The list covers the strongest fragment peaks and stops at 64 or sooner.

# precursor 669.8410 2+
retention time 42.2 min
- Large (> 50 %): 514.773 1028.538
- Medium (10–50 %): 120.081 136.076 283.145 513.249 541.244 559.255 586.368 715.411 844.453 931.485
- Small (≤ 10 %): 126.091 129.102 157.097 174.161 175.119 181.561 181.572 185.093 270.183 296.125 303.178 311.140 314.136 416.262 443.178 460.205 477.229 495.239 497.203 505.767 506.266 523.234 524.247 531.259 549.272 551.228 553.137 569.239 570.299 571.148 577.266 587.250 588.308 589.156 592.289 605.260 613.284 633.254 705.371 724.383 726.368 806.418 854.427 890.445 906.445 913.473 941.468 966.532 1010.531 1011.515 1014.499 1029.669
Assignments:
175.119,y1
303.178,y2
416.262,y3
586.368,y4
715.411,y5
844.453,y6
931.485,y7
1028.538,y8
514.773,y8²⁺
588.308,y9²⁺
311.140,b2
913.473,y7-H2O
1010.531,y8-H2O
1011.515,y8-NH3
505.767,y8-H2O²⁺
283.145,a2
157.097,internal PS-CO
185.093,internal PS
296.125,internal PSE-H2O
314.136,internal PSE
443.178,internal PSEE
613.284,internal PSEEK[Acetyl]
726.368,internal PSEEK[Acetyl]L
120.081,Imm-F
126.091,Imm-K(ac)-NH3
136.076,Imm-Y
Peptide call: YFPSEEK[Acetyl]LQR (99%)
Modified residues: acetylation on K7
Elemental formula: C61H91N15O19
Calculated mass: 1337.6616 Da
Share of listed intensity explained: 74%
Species: Saccharomyces cerevisiae
Observed mass: 1337.667 Da
Order not shown by the fragments: none

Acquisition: The material is from Saccharomyces cerevisiae. Experimental condition: material: cells; medium: medium lacking leucine and uracil. Digestion was done with trypsin. MS2 spectra: HCD, acquired on Orbitrap Eclipse.